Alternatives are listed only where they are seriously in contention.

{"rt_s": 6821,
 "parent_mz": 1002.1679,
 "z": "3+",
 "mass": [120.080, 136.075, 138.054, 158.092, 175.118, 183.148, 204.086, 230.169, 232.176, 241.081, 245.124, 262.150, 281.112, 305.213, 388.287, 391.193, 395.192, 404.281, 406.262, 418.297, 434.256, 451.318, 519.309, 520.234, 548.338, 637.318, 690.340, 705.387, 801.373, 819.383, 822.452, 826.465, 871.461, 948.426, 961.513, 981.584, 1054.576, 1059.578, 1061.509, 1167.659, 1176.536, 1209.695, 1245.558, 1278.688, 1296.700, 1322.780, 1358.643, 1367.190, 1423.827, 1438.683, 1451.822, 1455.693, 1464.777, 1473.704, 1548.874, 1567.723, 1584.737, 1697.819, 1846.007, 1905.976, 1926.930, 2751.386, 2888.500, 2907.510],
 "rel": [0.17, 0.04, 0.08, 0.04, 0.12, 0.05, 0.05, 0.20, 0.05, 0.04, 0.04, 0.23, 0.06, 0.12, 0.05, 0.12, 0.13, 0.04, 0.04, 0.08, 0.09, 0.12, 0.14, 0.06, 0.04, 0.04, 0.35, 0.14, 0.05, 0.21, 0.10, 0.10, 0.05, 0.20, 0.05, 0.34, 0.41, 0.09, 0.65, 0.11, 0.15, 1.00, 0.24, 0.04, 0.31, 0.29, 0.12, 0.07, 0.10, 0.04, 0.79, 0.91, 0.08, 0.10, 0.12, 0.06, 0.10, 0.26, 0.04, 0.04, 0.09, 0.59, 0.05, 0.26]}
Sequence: [+304.2071]-EK[+304.2071]DLDLEPLS[+79.9663]DLEEGLEESR
Est. probability: 99%
Chemical formula: C113[13C]14H209N26[15N]4O50P | Intensity explained: 62% | Backbone bonds with an ion: 15 of 19 | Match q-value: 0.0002 | Protein match: Lysine-specific demethylase 5A (Kdm5a, Q3UXZ9) | Protein positions: 1102-1121 | Species: Mus musculus | Measured neutral mass: 3003.482 Da
Annotation: b5+ 1209.695 | y13-H3PO4+ 1455.693 | b7+ 1451.822 | y9+ 1061.509 | y6+ 690.340 | b3+ 981.584 | b6+ 1322.780 | y15-H3PO4+ 1697.819 | y11-H3PO4+ 1245.558 | y2+ 262.150 | y7+ 819.383 | y8+ 948.426 | y10+ 1176.536 | b8+ 1548.874 | y1+ 175.118 | y3+ 391.193 | intact tag 305.213 | y12-H3PO4+ 1358.643 | y14-H3PO4+ 1584.737 | a7+ 1423.827 | b1+ 434.256 | y4+ 520.234 | y7-H2O+ 801.373 | y1-NH3+ 158.092 | y2-NH3+ 245.124 | b11-H3PO4+ 1846.007 | a1+ 406.262 | internal-K[+304.2071]D 548.338

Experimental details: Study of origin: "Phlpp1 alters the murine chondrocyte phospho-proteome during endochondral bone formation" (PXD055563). The analysed material came from Mus musculus. Digested with trypsin. Mass spectrometer used: Orbitrap Fusion Lumos.